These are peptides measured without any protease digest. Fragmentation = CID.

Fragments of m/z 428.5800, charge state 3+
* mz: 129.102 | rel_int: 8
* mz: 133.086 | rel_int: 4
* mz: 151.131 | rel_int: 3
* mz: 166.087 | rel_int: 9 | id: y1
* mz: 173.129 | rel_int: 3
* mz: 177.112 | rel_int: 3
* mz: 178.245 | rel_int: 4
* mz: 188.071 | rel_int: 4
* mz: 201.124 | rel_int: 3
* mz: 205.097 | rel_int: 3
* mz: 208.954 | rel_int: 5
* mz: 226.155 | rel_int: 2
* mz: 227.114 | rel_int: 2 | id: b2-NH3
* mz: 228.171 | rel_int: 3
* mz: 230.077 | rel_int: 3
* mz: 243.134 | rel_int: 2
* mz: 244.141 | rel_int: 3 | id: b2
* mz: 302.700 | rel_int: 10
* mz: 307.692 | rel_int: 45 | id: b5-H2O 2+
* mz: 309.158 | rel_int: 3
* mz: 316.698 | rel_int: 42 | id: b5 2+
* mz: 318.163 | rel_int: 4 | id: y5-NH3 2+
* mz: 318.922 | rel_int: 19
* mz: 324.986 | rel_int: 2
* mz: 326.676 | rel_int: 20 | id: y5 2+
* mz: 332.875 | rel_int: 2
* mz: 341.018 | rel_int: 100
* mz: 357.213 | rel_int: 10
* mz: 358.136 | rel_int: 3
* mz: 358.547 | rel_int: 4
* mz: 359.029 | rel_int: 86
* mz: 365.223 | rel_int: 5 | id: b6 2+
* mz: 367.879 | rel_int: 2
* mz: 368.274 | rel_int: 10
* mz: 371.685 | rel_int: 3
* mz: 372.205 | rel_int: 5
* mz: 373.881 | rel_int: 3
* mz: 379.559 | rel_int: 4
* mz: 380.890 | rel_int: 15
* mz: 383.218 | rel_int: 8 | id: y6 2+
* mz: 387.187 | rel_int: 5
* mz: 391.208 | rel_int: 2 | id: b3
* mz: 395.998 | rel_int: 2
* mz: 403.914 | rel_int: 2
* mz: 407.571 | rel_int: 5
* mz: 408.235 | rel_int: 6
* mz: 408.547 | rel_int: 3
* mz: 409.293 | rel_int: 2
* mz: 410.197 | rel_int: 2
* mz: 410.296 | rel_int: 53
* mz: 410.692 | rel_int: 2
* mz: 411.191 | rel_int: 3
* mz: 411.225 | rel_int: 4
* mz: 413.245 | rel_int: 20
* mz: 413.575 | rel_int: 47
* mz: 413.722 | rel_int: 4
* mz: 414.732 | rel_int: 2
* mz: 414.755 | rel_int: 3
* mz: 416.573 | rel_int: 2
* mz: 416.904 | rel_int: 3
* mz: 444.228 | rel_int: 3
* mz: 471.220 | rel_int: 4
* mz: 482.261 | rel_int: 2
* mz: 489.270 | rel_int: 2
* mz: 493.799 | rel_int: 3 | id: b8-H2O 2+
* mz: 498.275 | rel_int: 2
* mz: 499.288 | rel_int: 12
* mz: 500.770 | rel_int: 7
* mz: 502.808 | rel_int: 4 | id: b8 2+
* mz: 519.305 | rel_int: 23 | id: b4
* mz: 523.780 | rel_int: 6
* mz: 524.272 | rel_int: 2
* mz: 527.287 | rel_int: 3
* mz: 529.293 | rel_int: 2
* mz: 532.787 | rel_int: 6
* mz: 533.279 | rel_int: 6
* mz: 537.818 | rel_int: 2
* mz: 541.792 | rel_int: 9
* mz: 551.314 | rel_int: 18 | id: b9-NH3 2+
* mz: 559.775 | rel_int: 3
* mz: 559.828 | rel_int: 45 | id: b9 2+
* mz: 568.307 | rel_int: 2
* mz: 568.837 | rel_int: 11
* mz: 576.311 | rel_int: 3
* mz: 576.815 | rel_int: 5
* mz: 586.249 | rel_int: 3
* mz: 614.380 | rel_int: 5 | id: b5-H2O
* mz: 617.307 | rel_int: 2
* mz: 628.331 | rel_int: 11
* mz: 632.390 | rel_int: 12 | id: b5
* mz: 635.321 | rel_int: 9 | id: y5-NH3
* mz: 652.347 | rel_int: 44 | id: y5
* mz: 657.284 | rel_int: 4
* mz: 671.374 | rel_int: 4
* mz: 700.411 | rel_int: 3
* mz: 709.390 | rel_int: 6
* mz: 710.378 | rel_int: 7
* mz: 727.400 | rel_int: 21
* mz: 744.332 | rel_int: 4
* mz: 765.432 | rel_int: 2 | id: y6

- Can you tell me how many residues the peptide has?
  Length: 10 residues.

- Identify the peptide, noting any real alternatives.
  SRFKLPKFNF
Posterior probability: 99%

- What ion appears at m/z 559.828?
  m/z 559.828: b9 2+, the first 9 residues (SRFKLPKFN), charge 2+.

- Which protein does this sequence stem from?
  Neuroblast differentiation-associated protein AHNAK (AHNAK, Q09666), residues 3350 to 3359.